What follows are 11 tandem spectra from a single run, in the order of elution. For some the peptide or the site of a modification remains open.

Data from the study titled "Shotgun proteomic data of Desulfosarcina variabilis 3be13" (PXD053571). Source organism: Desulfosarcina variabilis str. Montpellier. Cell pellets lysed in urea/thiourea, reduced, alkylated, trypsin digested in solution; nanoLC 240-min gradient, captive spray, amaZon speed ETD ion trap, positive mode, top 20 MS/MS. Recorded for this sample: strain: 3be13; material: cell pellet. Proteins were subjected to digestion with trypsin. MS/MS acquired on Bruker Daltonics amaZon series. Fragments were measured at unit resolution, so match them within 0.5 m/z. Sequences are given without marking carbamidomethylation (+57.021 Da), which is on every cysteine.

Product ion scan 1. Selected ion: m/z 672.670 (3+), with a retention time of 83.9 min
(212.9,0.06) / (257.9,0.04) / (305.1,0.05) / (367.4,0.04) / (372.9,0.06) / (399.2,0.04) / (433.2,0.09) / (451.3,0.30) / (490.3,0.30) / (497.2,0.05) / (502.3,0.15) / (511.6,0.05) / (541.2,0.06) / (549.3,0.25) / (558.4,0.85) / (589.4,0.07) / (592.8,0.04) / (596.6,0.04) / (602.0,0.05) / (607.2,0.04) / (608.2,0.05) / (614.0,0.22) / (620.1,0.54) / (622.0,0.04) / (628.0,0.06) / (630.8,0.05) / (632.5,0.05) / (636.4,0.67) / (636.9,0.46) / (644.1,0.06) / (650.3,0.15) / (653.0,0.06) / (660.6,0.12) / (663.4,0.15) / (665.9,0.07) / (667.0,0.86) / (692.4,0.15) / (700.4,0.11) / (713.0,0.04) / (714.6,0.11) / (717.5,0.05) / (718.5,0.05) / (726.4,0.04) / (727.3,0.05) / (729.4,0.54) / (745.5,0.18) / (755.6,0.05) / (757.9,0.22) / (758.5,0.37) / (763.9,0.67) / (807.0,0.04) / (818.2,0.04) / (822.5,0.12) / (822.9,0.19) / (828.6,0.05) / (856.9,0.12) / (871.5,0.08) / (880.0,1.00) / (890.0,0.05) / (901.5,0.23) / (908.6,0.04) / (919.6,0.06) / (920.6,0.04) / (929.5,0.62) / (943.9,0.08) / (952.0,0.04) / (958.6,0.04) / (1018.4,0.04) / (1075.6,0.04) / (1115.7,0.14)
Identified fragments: 433.2 y_4+ | 490.3 y_5+ | 589.4 y_6+ | 717.5 y_7+ | 919.6 y_9+ | 1115.7 y_11+ | 558.4 y_11++ | 636.4 y_12++ | 729.4 y_13++ | 757.9 y_14++ | 822.5 y_15++ | 880.0 y_16++ | 929.5 y_17++ | 620.1 y_17+++ | 502.3 b_5+ | 745.5 b_7+ | 901.5 b_8+ | 592.8 b_11++ | 650.3 b_12++ | 714.6 b_13++ | 763.9 b_14++ | 856.9 b_16++ | 700.4 y_7-NH3+ | 727.3 b_7-H2O+ | 451.3 b_8++ or y_9-H2O++ | 549.3 b_10++ or y_11-H2O++ | 667.0 parent-H2O+++
Proposed peptide: SAVDEGWRPVSDQVGQTGK
Posterior probability: 99%
Precursor neutral mass: 2014.988 Da | Stretches of unproven order: S1-A2, P9-V10, T17-K19

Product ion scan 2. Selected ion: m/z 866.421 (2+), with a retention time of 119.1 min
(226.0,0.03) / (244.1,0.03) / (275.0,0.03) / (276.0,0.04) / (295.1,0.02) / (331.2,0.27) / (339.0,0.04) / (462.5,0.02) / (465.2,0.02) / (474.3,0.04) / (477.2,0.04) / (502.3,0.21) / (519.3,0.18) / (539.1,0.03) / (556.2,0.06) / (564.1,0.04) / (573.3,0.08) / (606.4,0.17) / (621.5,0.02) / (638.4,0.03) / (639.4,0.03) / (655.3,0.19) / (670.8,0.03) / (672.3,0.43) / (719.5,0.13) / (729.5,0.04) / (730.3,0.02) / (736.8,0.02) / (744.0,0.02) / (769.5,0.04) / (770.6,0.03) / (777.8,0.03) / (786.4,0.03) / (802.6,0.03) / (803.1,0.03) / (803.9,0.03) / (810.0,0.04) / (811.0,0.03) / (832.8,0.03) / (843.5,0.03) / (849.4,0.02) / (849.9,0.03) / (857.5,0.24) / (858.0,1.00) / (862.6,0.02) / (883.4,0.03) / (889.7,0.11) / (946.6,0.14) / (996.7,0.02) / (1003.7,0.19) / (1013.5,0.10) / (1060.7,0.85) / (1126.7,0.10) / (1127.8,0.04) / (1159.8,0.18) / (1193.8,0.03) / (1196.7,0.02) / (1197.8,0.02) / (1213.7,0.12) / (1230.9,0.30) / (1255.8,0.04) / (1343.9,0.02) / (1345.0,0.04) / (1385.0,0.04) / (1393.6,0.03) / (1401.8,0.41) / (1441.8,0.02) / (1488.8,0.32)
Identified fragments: 244.1 y_2+ | 331.2 y_3+ | 462.5 y_4+ | 519.3 y_5+ | 606.4 y_6+ | 719.5 y_7+ | 889.7 y_9+ | 946.6 y_10+ | 1003.7 y_11+ | 1060.7 y_12+ | 1159.8 y_13+ | 1230.9 y_14+ | 1343.9 y_15+ | 275.0 b_2+ | 502.3 b_4+ | 573.3 b_5+ | 672.3 b_6+ | 729.5 b_7+ | 786.4 b_8+ | 843.5 b_9+ | 1013.5 b_11+ | 1126.7 b_12+ | 1213.7 b_13+ | 1401.8 b_15+ | 1488.8 b_16+ | 556.2 b_5-NH3+ | 655.3 b_6-NH3+ | 769.5 b_8-NH3+ | 883.4 b_10-NH3+ | 996.7 b_11-NH3+ | 1196.7 b_13-NH3+ | 474.3 a_4+ | 857.5 parent-H2O++ | 1127.8 b_12+ isotope
Proposed peptide: NCNIAVGGGGILSGMSPK
Posterior probability: 99%
Precursor neutral mass: 1730.827 Da | Stretches of unproven order: N1-C2, G10-I11, P17-K18

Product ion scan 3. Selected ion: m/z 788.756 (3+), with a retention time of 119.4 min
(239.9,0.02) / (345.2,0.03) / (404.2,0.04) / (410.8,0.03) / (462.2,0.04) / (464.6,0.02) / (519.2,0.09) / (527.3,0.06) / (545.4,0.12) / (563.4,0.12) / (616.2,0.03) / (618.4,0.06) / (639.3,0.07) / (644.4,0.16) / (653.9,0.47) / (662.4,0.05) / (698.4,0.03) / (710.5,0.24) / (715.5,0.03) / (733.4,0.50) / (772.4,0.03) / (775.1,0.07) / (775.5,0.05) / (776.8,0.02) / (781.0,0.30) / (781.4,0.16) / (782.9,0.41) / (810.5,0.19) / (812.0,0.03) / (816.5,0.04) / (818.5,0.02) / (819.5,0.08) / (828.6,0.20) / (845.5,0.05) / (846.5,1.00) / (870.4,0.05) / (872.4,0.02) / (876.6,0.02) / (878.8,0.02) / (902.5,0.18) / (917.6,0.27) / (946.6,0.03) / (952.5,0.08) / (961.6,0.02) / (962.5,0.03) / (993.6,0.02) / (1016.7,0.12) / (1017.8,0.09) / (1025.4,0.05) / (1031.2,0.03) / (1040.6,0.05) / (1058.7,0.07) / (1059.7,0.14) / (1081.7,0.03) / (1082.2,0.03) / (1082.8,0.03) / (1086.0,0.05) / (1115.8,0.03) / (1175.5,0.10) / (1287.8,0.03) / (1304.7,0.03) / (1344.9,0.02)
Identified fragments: none made
Proposed peptide: none found
Precursor neutral mass: 2363.246 Da

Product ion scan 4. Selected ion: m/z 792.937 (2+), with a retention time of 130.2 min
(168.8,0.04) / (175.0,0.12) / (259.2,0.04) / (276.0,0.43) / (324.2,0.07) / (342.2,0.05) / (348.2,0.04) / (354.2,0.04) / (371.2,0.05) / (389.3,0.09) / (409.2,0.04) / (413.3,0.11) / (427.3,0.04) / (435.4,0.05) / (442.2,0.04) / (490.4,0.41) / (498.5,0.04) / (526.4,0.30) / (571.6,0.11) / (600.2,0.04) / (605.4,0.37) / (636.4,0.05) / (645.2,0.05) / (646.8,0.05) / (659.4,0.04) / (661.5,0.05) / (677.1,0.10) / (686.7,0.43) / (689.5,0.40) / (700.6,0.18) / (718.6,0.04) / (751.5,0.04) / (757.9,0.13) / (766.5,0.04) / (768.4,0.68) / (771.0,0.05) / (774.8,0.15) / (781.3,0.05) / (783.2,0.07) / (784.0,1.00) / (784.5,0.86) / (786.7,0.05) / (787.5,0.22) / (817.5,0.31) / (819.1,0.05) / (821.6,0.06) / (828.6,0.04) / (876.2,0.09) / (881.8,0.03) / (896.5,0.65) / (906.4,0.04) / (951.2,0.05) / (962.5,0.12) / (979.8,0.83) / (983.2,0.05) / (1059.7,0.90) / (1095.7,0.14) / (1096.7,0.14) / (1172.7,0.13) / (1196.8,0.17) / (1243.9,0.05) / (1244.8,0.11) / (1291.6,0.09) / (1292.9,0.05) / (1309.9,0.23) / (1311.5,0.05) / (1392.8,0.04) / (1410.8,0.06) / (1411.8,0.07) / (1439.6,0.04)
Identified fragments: 175.0 y_1+ | 389.3 y_3+ | 490.4 y_4+ | 605.4 y_5+ | 768.4 y_6+ | 896.5 y_7+ | 1059.7 y_8+ | 1172.7 y_9+ | 686.7 y_11++ | 342.2 b_3+ | 413.3 b_4+ | 526.4 b_5+ | 689.5 b_6+ | 817.5 b_7+ | 1095.7 b_9+ | 1196.8 b_10+ | 1309.9 b_11+ | 1410.8 b_12+ | 259.2 y_2-NH3+ | 751.5 y_6-NH3+ | 324.2 b_3-H2O+ | 962.5 b_8-H2O+ | 1392.8 b_12-H2O+ | 498.5 a_5+ | 661.5 a_6+ | 784.0 parent-H2O++
Proposed peptide: LVEALYQYDTLTR
Posterior probability: 99%
Precursor neutral mass: 1583.859 Da | Stretches of unproven order: L1-V2

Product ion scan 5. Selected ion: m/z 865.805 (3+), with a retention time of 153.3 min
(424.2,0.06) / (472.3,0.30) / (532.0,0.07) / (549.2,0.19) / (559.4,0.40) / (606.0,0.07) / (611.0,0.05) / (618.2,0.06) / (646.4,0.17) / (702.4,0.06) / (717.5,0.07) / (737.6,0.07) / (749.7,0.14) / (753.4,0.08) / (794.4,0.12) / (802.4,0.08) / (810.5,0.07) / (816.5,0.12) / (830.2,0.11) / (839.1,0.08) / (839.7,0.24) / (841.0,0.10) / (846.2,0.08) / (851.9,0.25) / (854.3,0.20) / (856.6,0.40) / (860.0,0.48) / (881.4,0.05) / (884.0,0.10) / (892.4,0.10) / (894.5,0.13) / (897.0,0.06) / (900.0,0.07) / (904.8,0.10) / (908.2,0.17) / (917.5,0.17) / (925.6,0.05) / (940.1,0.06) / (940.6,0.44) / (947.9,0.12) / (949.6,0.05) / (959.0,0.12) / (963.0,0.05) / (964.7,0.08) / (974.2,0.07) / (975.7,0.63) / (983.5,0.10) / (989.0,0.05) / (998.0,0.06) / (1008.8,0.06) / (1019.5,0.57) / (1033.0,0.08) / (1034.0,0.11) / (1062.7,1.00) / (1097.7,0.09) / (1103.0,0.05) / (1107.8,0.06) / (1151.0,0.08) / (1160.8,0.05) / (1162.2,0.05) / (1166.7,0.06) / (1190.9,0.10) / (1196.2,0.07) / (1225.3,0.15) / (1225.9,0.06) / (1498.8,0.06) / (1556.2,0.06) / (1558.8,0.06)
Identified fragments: 472.3 y_4+ | 559.4 y_5+ | 646.4 y_6+ | 1097.7 y_11+ | 606.0 y_12++ | 897.0 y_18++ | 917.5 b_9+ | 1498.8 b_15+ | 975.7 b_20++ | 1019.5 b_21++ | 1062.7 b_22++ | 1160.8 b_24++ | 983.5 y_10-NH3+ | 846.2 b_17-H2O++ | 1225.3 b_25++ or y_24-H2O++ | 860.0 parent-H2O+++
Proposed peptide: AGQFAELSIPGKGEIPIGIASSPVEK
Posterior probability: 90%
Precursor neutral mass: 2594.393 Da | Stretches of unproven order: A1-S8, P10-E14, P16-A20, P23-V24, E25-K26

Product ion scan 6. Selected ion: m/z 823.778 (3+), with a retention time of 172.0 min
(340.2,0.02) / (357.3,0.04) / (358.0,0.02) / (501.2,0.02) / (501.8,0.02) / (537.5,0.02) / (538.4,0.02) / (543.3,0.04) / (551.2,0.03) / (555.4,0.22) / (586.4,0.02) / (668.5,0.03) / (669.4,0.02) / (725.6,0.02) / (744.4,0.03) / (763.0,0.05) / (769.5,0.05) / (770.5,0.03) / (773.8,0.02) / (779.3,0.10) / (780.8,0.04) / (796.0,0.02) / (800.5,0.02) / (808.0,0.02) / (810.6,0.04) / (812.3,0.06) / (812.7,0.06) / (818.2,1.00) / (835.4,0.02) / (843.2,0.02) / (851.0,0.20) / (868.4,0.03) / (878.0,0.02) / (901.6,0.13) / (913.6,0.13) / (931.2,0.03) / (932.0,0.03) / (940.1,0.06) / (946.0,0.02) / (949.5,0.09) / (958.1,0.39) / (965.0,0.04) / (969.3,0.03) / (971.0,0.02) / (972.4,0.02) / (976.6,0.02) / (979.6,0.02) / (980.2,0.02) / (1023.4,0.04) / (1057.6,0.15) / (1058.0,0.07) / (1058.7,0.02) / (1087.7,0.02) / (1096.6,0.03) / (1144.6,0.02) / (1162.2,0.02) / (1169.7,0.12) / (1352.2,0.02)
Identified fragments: 357.3 y_3+ | 555.4 y_5+ | 668.5 y_6+ | 769.5 y_7+ | 543.3 b_5+ | 800.5 b_8+ | 913.6 b_9+ | 851.0 b_17++ | 901.6 b_18++ | 958.1 b_19++ | 1169.7 b_23++ | 537.5 y_5-H2O+ | 538.4 y_5-NH3+ | 1096.6 b_22-H2O++ | 818.2 parent-H2O+++ | 770.5 y_7+ isotope
Proposed peptide: GKDLESGLLSTQEADGVTIPTPQL
Posterior probability: 90%
Precursor neutral mass: 2468.312 Da | Stretches of unproven order: G1-E5, S6-L8, S10-V17, P20-T21, P22-Q23

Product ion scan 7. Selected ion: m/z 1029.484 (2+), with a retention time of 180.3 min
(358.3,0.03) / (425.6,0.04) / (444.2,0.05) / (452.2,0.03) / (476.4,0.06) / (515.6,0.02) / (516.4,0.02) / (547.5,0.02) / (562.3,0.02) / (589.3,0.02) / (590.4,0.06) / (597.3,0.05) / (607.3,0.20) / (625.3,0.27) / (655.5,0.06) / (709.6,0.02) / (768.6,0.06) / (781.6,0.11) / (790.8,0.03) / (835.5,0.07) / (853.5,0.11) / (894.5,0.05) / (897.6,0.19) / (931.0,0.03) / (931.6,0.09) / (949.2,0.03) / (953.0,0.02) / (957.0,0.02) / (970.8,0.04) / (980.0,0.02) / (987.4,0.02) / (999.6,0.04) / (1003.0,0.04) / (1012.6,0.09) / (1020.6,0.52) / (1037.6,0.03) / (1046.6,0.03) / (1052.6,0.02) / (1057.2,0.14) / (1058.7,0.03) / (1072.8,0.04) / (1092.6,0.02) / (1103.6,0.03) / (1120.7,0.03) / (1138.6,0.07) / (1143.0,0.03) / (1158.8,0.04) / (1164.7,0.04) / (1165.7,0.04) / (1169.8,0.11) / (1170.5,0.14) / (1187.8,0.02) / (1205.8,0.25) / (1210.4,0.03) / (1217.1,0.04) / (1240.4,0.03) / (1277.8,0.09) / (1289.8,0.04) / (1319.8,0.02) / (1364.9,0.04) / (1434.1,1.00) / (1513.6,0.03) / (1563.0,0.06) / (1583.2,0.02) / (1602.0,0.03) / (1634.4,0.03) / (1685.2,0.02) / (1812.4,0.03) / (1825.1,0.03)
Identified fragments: 476.4 y_4+ | 547.5 y_5+ | 781.6 y_7+ | 1205.8 y_11+ | 1434.1 y_13+ | 1563.0 y_14+ | 897.6 y_16++ | 625.3 b_5+ | 853.5 b_7+ | 1164.7 b_10+ | 1277.8 b_11+ | 1364.9 b_12+ | 1825.1 b_16+ | 1187.8 y_11-H2O+ | 1319.8 y_12-NH3+ | 607.3 b_5-H2O+ | 835.5 b_7-H2O+ | 1020.6 parent-H2O++
Proposed peptide: YTCAEPMPTLISFALESK
Posterior probability: 99%
Precursor neutral mass: 2056.953 Da | Stretches of unproven order: Y1-T2, C3-A4, P6-M7, P8-L10, L15-E16, S17-K18

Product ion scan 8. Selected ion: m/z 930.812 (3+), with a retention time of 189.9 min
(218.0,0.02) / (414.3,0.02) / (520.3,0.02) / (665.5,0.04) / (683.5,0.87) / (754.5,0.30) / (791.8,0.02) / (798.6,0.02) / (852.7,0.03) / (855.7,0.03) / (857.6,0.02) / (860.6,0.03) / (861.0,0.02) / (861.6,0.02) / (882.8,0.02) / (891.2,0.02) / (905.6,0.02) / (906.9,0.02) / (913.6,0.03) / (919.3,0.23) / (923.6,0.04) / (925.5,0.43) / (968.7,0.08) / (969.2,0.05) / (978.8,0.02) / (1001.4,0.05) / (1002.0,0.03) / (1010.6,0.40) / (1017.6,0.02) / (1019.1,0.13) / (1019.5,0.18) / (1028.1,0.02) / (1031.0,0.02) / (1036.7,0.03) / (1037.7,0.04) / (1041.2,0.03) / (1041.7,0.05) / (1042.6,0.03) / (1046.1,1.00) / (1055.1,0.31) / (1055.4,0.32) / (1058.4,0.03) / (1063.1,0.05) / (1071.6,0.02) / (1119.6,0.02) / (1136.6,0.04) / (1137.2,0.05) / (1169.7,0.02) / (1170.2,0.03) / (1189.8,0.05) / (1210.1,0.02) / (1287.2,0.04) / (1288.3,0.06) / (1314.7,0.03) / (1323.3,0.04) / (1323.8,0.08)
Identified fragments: 218.0 y_2+ | 414.3 y_4+ | 683.5 y_7+ | 754.5 y_8+ | 855.7 y_9+ | 1071.6 y_11+ | 520.3 b_5+ | 860.6 b_16++ | 968.7 b_18++ | 1019.1 b_19++ | 665.5 y_7-H2O+
Proposed peptide: VTTAFFPVGESEVELLESTAPDGPVAK
Posterior probability: 90%
Precursor neutral mass: 2789.414 Da | Stretches of unproven order: V1-F5, F6-L16, E17-S18, P21-G23, P24-V25, A26-K27

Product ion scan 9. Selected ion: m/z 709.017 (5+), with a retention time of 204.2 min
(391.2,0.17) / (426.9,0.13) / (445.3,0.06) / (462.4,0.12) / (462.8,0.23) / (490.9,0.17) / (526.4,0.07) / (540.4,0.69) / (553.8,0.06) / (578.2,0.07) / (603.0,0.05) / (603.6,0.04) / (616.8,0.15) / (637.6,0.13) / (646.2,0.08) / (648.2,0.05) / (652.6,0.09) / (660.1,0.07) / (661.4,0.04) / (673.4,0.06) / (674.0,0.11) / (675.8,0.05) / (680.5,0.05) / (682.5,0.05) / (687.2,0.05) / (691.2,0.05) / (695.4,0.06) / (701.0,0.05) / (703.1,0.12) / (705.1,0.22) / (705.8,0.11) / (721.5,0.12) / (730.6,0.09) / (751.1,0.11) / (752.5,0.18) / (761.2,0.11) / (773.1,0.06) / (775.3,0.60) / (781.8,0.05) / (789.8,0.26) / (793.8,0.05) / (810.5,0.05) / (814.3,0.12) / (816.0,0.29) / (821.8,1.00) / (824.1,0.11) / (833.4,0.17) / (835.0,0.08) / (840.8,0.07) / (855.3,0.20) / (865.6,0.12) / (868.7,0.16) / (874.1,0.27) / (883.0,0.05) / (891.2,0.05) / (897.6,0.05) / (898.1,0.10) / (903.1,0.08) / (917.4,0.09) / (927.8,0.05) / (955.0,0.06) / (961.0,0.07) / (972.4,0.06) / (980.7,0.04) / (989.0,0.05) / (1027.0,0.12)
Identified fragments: 445.3 y_4+ | 751.1 y_20+++ | 821.8 y_22+++ | 682.5 b_6+ | 391.2 b_7++ | 426.9 b_8++ | 462.4 b_9++ | 980.7 b_10+ | 490.9 b_10++ | 540.4 b_11++ | 703.1 b_14++ | 752.5 b_15++ | 637.6 y_17+++ or b_13-H2O++ | 705.8 parent-H2O^5
Proposed peptide: RADILIVAAGVPDLVKPEWIKPGACVIDVGVNR
Posterior probability: 90%
Precursor neutral mass: 3540.049 Da | Stretches of unproven order: R1-I6, P12-D13, K16-V29, G30-R33

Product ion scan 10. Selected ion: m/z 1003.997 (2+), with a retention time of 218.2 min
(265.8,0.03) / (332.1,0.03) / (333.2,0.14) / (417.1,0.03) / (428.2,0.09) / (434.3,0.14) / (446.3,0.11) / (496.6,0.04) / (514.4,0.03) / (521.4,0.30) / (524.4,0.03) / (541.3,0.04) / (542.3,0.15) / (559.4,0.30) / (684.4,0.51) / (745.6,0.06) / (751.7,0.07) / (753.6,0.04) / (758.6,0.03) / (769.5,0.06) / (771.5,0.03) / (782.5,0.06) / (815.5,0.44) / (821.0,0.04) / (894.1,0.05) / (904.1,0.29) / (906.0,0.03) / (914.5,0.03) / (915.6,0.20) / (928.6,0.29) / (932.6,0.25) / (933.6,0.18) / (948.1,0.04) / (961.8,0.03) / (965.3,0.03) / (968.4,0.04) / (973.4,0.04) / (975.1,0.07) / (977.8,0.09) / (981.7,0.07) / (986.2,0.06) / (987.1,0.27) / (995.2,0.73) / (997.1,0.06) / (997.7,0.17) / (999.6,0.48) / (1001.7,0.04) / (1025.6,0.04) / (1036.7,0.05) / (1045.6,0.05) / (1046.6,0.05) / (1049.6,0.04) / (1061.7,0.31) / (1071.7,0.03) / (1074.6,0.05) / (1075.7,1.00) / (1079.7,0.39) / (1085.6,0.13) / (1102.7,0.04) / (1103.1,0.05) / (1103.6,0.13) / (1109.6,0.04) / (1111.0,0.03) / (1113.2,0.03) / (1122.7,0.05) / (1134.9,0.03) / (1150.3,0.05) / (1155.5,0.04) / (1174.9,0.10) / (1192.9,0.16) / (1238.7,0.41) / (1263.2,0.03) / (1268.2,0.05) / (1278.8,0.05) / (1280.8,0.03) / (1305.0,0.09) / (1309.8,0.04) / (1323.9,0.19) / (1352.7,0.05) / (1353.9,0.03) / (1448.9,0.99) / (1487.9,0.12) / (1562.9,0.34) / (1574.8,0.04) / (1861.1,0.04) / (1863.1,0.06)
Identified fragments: 333.2 y_3+ | 434.3 y_4+ | 815.5 y_7+ | 928.6 y_8+ | 1075.7 y_9+ | 1238.7 y_10+ | 1448.9 y_12+ | 1562.9 y_13+ | 904.1 y_15++ | 332.1 b_3+ | 559.4 b_5+ | 769.5 b_7+ | 932.6 b_8+ | 1079.7 b_9+ | 1192.9 b_10+ | 1861.1 b_16+ | 541.3 b_5-H2O+ | 542.3 b_5-NH3+ | 915.6 b_8-NH3+ | 1061.7 b_9-H2O+ | 1174.9 b_10-H2O+ | 995.2 parent-H2O++ | 933.6 b_8+ isotope
Proposed peptide: LSMLNPIYFLM[+15.9949]YATGEK
Posterior probability: 99%
Precursor neutral mass: 2005.979 Da | Stretches of unproven order: L1-S2, P6-I7, M11-A13, G15-E16

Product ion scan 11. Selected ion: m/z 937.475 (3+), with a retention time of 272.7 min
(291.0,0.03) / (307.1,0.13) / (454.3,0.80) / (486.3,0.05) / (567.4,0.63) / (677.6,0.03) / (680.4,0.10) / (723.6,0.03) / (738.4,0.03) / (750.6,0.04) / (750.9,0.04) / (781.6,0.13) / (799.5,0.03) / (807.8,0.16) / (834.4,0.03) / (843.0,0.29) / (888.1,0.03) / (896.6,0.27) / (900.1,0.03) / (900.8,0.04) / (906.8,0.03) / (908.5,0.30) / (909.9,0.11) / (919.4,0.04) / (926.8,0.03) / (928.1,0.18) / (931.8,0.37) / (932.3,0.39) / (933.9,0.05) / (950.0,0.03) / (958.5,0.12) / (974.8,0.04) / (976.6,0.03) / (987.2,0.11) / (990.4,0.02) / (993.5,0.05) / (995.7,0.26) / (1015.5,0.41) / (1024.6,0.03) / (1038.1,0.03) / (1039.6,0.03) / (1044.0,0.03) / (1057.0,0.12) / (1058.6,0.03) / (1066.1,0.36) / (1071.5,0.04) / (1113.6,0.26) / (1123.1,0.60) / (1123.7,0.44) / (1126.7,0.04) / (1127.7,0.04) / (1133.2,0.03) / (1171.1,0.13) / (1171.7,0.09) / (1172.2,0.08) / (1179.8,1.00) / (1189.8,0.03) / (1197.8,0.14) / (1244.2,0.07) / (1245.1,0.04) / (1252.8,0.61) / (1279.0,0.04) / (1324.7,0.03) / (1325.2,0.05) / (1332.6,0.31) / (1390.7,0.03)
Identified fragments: 454.3 y_3+ | 567.4 y_4+ | 680.4 y_5+ | 781.6 y_6+ | 896.6 y_7+ | 995.7 y_8+ | 1126.7 y_9+ | 1197.8 y_10+ | 993.5 b_8+ | 750.6 b_12++ | 807.8 b_13++ | 843.0 b_14++ | 908.5 b_15++ | 1015.5 b_17++ | 1066.1 b_18++ | 1252.8 b_21++ | 1332.6 b_22++ | 976.6 b_8-NH3+ | 1057.0 b_18-H2O++ | 1113.6 b_19-H2O++ | 931.8 parent-H2O+++ | 1127.7 y_9+ isotope
Proposed peptide: RPNEYGLYMDLFNAMVDTILFCK
Posterior probability: 99%
Precursor neutral mass: 2809.403 Da | Stretches of unproven order: R1-Y8, M9-F12